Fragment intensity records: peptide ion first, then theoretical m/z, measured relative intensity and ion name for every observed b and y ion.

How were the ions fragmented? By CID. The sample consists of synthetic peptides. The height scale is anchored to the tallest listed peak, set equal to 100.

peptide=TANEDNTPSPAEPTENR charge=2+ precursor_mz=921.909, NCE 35
289.1619 3 y2
416.1776 1 b4
418.2045 1 y3
531.2045 5 b5
599.7886 3 y11++
616.3049 100 y5
645.2474 4 b6
745.3475 26 y6
746.2952 35 b7
778.8448 1 y14++
816.3846 2 y7
835.8663 18 y15++
913.4374 66 y8
930.3799 3 b9
1000.4694 4 y9
1097.5222 91 y10
1098.4698 55 b11
1198.5698 16 y11
1227.5125 45 b12
1312.6128 8 y12
1425.6128 1 b14
1427.6398 5 y13
1554.6554 2 b15
1668.6984 2 b16

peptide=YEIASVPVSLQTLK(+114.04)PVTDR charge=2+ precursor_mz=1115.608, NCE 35
391.1936 1 y3
406.1973 3 b3
477.2344 2 b4
564.2664 1 b5
587.3148 40 y5
663.3348 4 b6
784.4437 11 y13++
829.4526 24 y6
833.9780 2 y14++
877.4940 3 y15++
913.0125 2 y16++
942.5367 6 y7
969.5546 4 y17++
1043.5844 10 y8
1059.5721 3 b10
1171.6429 9 y9
1284.7271 6 y10
1371.7590 11 y11
1470.8275 2 y12
1567.8802 100 y13
1643.9003 14 b14
1666.9486 3 y14
1753.9807 2 y15

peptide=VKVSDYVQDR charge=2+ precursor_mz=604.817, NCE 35
175.1190 1 y1
228.1707 18 b2
290.1459 1 y2
327.2391 13 b3
414.2711 3 b4
418.2045 6 y3
491.2354 1 y8++
517.2729 8 y4
517.7613 2 b9++
529.2980 26 b5
555.2829 31 y9++
680.3362 40 y5
692.3614 5 b6
791.4298 5 b7
795.3632 12 y6
882.3952 63 y7
919.4883 2 b8
981.4636 100 y8
1034.5153 7 b9

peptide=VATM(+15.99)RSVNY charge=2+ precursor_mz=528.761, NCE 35
171.1128 4 b2
182.0812 4 y1
272.1605 2 b3
296.1241 31 y2
381.2024 2 b7++
393.1842 2 y6++
395.1925 5 y3
438.2238 100 b8++
443.7080 45 y7++
479.2266 6 y8++
482.2245 4 y4
575.2970 6 b5
638.3256 4 y5
662.3290 8 b6
761.3975 71 b7
785.3610 4 y6
875.4404 10 b8
886.4088 20 y7
957.4459 2 y8

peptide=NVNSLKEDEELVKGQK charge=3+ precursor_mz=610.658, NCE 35
214.1186 11 b2
328.6899 1 b6++
332.1928 24 y3
393.2112 6 b7++
450.7247 2 b8++
460.2878 2 y4
515.2460 2 b9++
523.2798 12 y9++
528.2776 2 b5
559.3562 2 y5
579.7673 19 b10++
587.8011 3 y10++
651.8486 6 y11++
656.3726 6 b6
672.4403 2 y6
708.3907 2 y12++
749.8910 12 b13++
751.9067 2 y13++
778.4017 3 b14++
785.4152 2 b7
801.4828 15 y7
808.9282 100 y14++
842.4310 16 b15++
858.4623 8 y15++
1045.5524 7 y9
1158.5273 5 b10

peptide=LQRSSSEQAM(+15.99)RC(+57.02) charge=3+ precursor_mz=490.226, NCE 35
179.0485 3 y1
241.5961 1 y3++
242.1499 4 b2
277.1147 5 y4++
330.1772 3 b6++
335.1496 10 y2
341.1440 9 y5++
394.6985 15 b7++
398.2510 4 b3
405.6653 3 y6++
449.1813 100 y7++
458.7278 37 b8++
482.1850 13 y3
536.2133 2 y9++
553.2221 40 y4
567.7640 7 b10++
572.3151 4 b5
614.2639 13 y10++
645.8146 12 b11++
659.3471 6 b6
678.2932 8 y11++
681.2807 21 y5
788.3897 13 b7
810.3233 1 y6
916.4483 3 b8

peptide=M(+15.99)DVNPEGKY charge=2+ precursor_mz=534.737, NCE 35
182.0812 27 y1
248.6237 2 y4++
263.0696 19 b2
297.1501 5 y5++
310.1761 11 y2
354.1716 6 y6++
362.1380 50 b3
367.1976 30 y3
403.7058 5 y7++
444.2000 44 b8++
461.2193 5 y8++
476.1810 61 b4
496.2402 15 y4
573.2337 10 b5
593.2930 100 y5
702.2763 65 b6
707.3359 75 y6
759.2978 19 b7
806.4043 22 y7
887.3928 29 b8
921.4312 6 y8

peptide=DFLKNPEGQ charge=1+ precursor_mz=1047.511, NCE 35
376.1867 10 b3
430.1932 18 y4
504.2816 13 b4
544.2361 34 y5
618.3246 100 b5
672.3311 24 y6
715.3774 3 b6
785.4152 15 y7
844.4199 21 b7
901.4414 30 b8
932.4836 35 y8

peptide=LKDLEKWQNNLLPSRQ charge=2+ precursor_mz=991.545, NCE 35
357.2133 2 b3
390.2096 2 y3
470.2973 8 b4
471.2618 3 y8++
487.2623 100 y4
599.3399 11 b5
600.3464 31 y5
692.3782 5 y11++
713.4304 9 y6
727.4349 14 b6
748.4170 1 b12++
756.8995 2 y12++
813.4415 21 y13++
827.4734 15 y7
870.9550 24 y14++
913.5142 13 b7
918.5099 45 b15++
935.0025 3 y15++
941.5163 22 y8
1041.5728 9 b8
1069.5748 29 y9
1155.6157 6 b9
1255.6542 54 y10
1269.6586 5 b10
1382.7427 18 b11
1383.7491 38 y11
1495.8268 90 b12
1512.7917 8 y12
1592.8795 2 b13
1625.8759 3 y13
1679.9115 1 b14
1740.9027 2 y14

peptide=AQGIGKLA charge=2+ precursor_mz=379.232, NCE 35
200.1030 46 b2
203.1390 4 y2
257.1244 5 b3
331.2340 1 y3
334.7081 10 b7++
343.7134 5 y7++
370.2085 43 b4
388.2554 15 y4
501.3395 7 y5
555.3250 5 b6
558.3610 100 y6
668.4090 11 b7

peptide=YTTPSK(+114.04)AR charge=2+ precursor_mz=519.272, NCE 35
175.1190 3 y1
246.1561 2 y2
265.1183 15 b2
288.1666 2 y4++
336.6930 24 y5++
366.1660 3 b3
387.2169 84 y6++
396.6980 2 b6++
432.2165 4 b7++
437.7407 5 y7++
488.2939 24 y3
550.2507 3 b5
575.3260 8 y4
672.3787 100 y5
773.4265 44 y6
792.3887 3 b6
863.4258 3 b7
874.4741 1 y7

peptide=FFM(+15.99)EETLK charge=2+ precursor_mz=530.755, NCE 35
260.1969 4 y2
295.1441 21 b2
361.2445 8 y3
383.6862 8 y6++
442.1795 16 b3
490.2871 14 y4
571.2221 3 b4
619.3297 31 y5
700.2647 3 b5
766.3651 100 y6
801.3124 3 b6
913.4335 9 y7
914.3964 6 b7

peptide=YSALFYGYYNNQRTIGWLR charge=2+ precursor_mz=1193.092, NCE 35
435.2238 4 b4
474.2823 12 y3
531.3038 58 y4
582.2922 8 b5
629.3442 8 y10++
644.3879 42 y5
710.8759 12 y11++
745.4355 100 y6
792.4075 19 y12++
802.3770 12 b7
820.8782 35 b13++
871.4021 8 b14++
901.5366 8 y7
902.4499 46 y14++
965.4404 15 b8
975.9841 46 y15++
1029.5952 19 y8
1032.5261 27 y16++
1049.4945 12 b17++
1068.0447 50 y17++
1111.5607 35 y18++
1128.5037 12 b9
1143.6382 19 y9
1242.5466 8 b10
1257.6810 12 y10
1356.5895 8 b11
1420.7444 15 y11
1484.6481 19 b12
1640.8292 65 y13
1741.7969 23 b14
1803.8926 8 y14
1854.8810 42 b15
1911.9025 19 b16
1950.9609 8 y15